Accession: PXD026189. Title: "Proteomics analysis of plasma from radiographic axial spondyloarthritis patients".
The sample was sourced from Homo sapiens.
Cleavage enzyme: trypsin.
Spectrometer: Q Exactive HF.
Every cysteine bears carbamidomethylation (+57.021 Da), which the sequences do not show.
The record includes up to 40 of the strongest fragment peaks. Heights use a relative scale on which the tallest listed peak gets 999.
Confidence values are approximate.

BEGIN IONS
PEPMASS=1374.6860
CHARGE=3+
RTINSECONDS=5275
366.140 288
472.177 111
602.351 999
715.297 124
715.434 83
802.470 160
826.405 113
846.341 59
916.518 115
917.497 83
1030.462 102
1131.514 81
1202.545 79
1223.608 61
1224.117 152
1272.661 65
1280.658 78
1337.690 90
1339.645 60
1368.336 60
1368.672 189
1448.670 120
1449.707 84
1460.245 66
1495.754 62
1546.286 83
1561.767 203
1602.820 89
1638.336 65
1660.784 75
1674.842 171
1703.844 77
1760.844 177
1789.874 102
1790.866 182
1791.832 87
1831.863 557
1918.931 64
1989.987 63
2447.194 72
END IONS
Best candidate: NNNEKDMALTAFVLISLQEAKDICEEQVN[Deamidated]SLPGSITK picked at isotope +1, probability 85%
Mods: deamidation on N29; Elemental formula: C176H290N46O63S2; Matched intensity: 67%; Neutral mass: 4121.036 Da (M+1 peak); Stretches of unproven order: N1-E4, K5-D6, F12-V13, S16-E19, I23-V28, P32-K37
Matched peaks: y(6) (602.351); b(14) (1561.767); precursor-NH3(3+) (1368.672); y(16) (1790.866); b(15) (1674.842); y(8) (802.470); y(22)(2+) (1224.117); b(6) (715.297); b(13) (1448.670); b(4) (472.177); b(9) (1030.462); y(29)(2+) (1602.820); y(7) (715.434); y(9) (917.497); y(28)(2+) (1546.286); b(10) (1131.514); b(11) (1202.545); y(23)(2+) (1280.658); b(30)(2+) (1703.844); y(22) (2447.194); y(26)(2+) (1460.245); y(30)(2+) (1638.336); y(17) (1918.931); y(18) (1989.987); y(27)(2+) (1495.754); b(22)(2+) (1223.608); precursor-H2O(3+) (1368.336); b(7) (846.341)